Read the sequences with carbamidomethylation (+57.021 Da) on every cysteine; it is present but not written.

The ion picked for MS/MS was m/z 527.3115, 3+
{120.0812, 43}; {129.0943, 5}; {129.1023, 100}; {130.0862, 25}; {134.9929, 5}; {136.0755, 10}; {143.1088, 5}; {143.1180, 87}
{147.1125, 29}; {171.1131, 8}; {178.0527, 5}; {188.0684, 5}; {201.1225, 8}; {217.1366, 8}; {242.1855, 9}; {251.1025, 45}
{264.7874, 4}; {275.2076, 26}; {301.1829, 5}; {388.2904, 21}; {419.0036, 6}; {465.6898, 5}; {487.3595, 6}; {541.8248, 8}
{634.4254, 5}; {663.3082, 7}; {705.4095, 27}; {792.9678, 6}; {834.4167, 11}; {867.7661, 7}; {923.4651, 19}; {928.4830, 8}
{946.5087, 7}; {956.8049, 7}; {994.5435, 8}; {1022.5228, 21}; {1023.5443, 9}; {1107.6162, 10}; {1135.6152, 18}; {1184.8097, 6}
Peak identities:
* 147.11 = y_1 +K
* 275.21 = y_2 +K
* 388.29 = y_3 +L
* 487.36 = y_4 +V
* 634.43 = y_5 +F
* 705.41 = y_11++
* 171.11 = b_2 +GL
* 129.10 = y_1-H2O
* 130.09 = y_1-NH3
* 928.48 = b_8-H2O
* 143.12 = a_2
* 242.19 = int. LK
* 120.08 = F immonium
Hits:
* GLTERFELFVLKK (confidence 99%)
Modifications: none; Formula: C75H122N18O19; Error: -0.4 ppm; Matched intensity: 60%; Cleavages seen: 6 of 12; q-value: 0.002; Neutral mass: 1578.913 Da

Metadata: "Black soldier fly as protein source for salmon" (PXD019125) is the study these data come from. Source organism: Salmo salar. Protein digestion was performed with trypsin. The instrument in this experiment was Q Exactive; ions were fragmented by HCD.